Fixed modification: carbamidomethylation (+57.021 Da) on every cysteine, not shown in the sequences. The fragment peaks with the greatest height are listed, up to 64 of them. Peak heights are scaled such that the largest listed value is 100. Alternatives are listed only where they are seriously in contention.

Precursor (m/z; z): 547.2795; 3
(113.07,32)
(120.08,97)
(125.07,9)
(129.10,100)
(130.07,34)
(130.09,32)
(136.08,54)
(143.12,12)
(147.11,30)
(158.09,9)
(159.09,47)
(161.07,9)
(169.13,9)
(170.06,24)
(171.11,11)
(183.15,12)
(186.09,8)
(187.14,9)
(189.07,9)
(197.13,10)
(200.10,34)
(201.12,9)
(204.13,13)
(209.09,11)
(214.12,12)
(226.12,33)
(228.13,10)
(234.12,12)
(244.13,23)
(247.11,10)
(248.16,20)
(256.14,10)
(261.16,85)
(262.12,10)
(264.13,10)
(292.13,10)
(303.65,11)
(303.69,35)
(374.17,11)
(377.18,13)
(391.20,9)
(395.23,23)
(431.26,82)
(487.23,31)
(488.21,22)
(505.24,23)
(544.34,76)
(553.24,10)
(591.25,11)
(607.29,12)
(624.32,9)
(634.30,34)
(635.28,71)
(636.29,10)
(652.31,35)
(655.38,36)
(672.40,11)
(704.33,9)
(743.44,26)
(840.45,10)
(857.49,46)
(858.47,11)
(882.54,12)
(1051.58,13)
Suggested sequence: QYVNFMNAQLGINK (confidence 99%)
Chemical formula: C73H114N20O21S
Bonds covered: 11 of 13
Precursor neutral mass: 1638.817 Da
Residues the ladder does not order: Q1-Y2, G11-I12
Assigned peaks:
120.08  imm(F)
129.10  y1-18
130.09  y1-17
136.08  imm(Y)
143.12  internal LG-28
147.11  y1
158.09  internal NA-28
171.11  internal LG
186.09  internal NA
200.10  internal AQ
214.12  internal VN
228.13  internal IN
234.12  internal NF-28
244.13  y2-17
261.16  y2
262.12  internal NF
264.13  a2
292.13  b2
374.17  b3-17
377.18  internal YVN
391.20  b3
431.26  y4
487.23  b4-18
488.21  b4-17
505.24  b4
544.34  y5
634.30  b5-18
635.28  b5-17
652.31  b5
655.38  y6-17
672.40  y6
743.44  y7
840.45  y8-17
857.49  y8

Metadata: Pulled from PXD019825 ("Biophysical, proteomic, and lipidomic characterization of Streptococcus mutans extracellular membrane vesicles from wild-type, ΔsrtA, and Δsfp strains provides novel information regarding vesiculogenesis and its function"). Sample from Streptococcus mutans serotype C. Sample details: material: cytoplasmic membrane; medium: Terleckyj defined medium; genotype: wild type. The protease here was trypsin. The mass spectrometer was Q Exactive HF.